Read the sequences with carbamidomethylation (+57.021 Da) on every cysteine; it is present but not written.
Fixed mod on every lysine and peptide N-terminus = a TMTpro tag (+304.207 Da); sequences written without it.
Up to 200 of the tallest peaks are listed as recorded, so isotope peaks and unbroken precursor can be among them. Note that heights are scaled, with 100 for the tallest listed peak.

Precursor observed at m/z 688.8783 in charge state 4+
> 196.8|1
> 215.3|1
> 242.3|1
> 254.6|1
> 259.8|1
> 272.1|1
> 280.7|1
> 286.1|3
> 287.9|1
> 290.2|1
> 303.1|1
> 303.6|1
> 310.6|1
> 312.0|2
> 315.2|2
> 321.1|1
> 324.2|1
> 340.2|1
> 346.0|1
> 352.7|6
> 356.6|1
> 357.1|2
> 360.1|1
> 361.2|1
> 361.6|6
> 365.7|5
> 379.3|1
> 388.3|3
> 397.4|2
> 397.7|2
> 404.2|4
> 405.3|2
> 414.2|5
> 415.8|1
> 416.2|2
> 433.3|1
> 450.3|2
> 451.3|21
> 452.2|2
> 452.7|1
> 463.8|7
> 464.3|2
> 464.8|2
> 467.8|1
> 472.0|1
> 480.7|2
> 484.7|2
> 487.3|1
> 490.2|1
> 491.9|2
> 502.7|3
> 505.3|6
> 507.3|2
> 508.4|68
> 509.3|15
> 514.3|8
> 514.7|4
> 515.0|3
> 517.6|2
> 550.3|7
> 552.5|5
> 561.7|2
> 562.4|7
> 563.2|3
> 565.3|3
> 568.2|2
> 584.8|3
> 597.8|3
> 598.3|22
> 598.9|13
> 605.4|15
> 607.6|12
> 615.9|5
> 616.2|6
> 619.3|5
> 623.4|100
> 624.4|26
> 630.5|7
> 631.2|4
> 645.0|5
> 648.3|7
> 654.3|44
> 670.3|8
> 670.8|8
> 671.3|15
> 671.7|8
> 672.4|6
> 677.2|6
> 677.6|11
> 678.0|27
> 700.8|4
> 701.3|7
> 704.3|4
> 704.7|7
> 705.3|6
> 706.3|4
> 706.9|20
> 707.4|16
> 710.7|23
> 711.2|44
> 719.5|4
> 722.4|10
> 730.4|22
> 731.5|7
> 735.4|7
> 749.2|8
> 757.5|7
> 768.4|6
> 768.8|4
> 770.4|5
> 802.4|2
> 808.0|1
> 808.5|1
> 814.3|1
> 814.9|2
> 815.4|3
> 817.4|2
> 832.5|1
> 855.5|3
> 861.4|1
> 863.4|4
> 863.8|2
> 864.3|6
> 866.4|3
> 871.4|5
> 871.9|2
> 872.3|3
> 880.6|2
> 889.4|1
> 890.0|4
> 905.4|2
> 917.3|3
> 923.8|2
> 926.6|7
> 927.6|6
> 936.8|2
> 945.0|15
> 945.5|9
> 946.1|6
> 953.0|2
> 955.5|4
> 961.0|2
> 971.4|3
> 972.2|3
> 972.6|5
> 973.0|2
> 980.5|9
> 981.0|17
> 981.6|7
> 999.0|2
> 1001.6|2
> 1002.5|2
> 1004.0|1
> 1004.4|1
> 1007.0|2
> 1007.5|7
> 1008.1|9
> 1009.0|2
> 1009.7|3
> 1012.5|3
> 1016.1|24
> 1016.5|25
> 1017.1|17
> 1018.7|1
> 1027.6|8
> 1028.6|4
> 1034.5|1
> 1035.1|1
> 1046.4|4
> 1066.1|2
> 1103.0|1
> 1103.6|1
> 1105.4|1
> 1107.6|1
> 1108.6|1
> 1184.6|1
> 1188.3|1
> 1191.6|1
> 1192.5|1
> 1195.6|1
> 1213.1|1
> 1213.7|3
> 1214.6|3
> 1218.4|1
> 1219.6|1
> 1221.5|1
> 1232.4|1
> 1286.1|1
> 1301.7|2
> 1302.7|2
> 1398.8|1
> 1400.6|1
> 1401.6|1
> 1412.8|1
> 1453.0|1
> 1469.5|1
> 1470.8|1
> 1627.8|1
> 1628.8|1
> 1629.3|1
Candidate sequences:
1) VGTPAPVTWQATNNFAAVDGK: 0.99
PTMs: only the fixed ones
Chemical formula: C112[13C]14H196N28[15N]4O36
Calculated mass: 2751.4841 Da
Backbone bonds with an ion: 14 of 20
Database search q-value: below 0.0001
Source protein: Outer membrane stress sensor protease DegS (KY5_2774, A0A291Q840)
Species: Streptomyces formicae
Order not fixed by the main ion series: V1-T3, P4-A5, P6-V7, A11-T12
Ion assignments: 623.4 y_3 | 508.4 y_2 | 624.4 y_3 isotope | 1016.5 b_17++ | 730.4 b_5 | 451.3 y_1 | 981.0 b_16++ | 509.3 y_2 isotope | 945.0 b_15++ | 605.4 y_3-H2O | 607.6 b_9++ | 722.4 y_4 | 671.7 b_10++ | 1027.6 b_8 | 757.5 b_12++ | 926.6 b_7 | 731.5 b_5 isotope | 562.4 b_3 | 871.4 b_14++ | 770.4 y_12++ | 863.4 y_13++ | 1028.6 b_8 isotope | 563.2 b_3 isotope | 1213.7 b_9 | 452.2 y_1 isotope

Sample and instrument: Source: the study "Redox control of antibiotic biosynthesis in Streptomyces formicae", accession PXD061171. The sample was prepared from Streptomyces formicae. Sample conditions: material: whole-cell biomass; medium: SFM agar; time: 5 days growth. Digestion of the proteins employed trypsin. Data were collected with CID fragmentation on Orbitrap Eclipse. Fragment m/z values are accurate only to about 0.5.